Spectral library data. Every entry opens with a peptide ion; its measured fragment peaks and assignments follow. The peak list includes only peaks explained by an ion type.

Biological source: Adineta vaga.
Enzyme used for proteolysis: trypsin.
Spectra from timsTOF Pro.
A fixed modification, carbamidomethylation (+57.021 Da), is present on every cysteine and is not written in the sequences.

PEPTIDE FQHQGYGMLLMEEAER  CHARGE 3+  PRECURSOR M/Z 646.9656
764.326 / 100 <y6+>
633.285 / 72 <y5+>
949.401 / 46 <b8+>
877.410 / 41 <y7+>
1062.483 / 37 <b9+>
818.363 / 23 <b7+>
1034.492 / 20 <a9+>
1175.567 / 18 <b10+>
504.243 / 17 <y4+>
990.496 / 15 <y8+>
615.268 / 8 <y5-H2O+>
466.691 / 7 <b8-NH3++>
531.746 / 7 <b9++>
746.323 / 7 <y6-H2O+>
921.404 / 5 <a8+>
541.255 / 5 <b4+>
439.205 / 4 <y7++>
243.619 / 3 <y4-H2O++>
761.339 / 3 <b6+>
475.201 / 3 <b8++>
598.273 / 3 <b5+>
227.176 / 3 <LL internal>
375.203 / 3 <y3+>
358.177 / 3 <y3-NH3+>
932.377 / 2 <b8-NH3+>
1178.565 / 2 <y10+>
Assignment confidence: 0.99

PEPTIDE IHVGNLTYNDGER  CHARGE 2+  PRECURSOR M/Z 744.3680
1487.727 / 100 <parent+>
1374.642 / 38 <y12+>
687.824 / 22 <y12++>
1237.583 / 18 <y11+>
350.219 / 15 <b3+>
753.319 / 10 <y6+>
590.251 / 8 <y5+>
251.150 / 5 <b2+>
1138.516 / 5 <y10+>
361.184 / 4 <y3+>
1081.485 / 4 <y9+>
634.368 / 3 <b6+>
735.408 / 3 <b7+>
854.364 / 2 <y7+>
285.158 / 2 <GNL internal>
564.282 / 2 <b10++>
995.507 / 2 <b9-NH3+>
837.348 / 2 <y7-NH3+>
Assignment confidence: 0.99

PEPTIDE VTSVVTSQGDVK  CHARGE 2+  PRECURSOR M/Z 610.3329
833.436 / 100 <y8+>
734.369 / 84 <y7+>
1019.536 / 61 <y10+>
633.320 / 25 <y6+>
932.503 / 23 <y9+>
1120.587 / 20 <y11+>
369.214 / 15 <b4-H2O+>
387.225 / 14 <b4+>
270.145 / 13 <b3-H2O+>
546.289 / 10 <y5+>
417.227 / 9 <y8++>
815.424 / 6 <y8-H2O+>
359.230 / 5 <a4+>
486.296 / 5 <b5+>
388.146 / 4 <SQGD internal>
587.339 / 4 <b6+>
1102.573 / 4 <y11-H2O+>
716.361 / 4 <y7-H2O+>
529.260 / 3 <y5-NH3+>
615.302 / 3 <y6-H2O+>
1002.509 / 3 <y10-NH3+>
246.184 / 3 <y2+>
616.297 / 3 <y6-NH3+>
286.175 / 2 <SVV internal>
1001.531 / 2 <y10-H2O+>
361.206 / 2 <y3+>
Assignment confidence: 0.99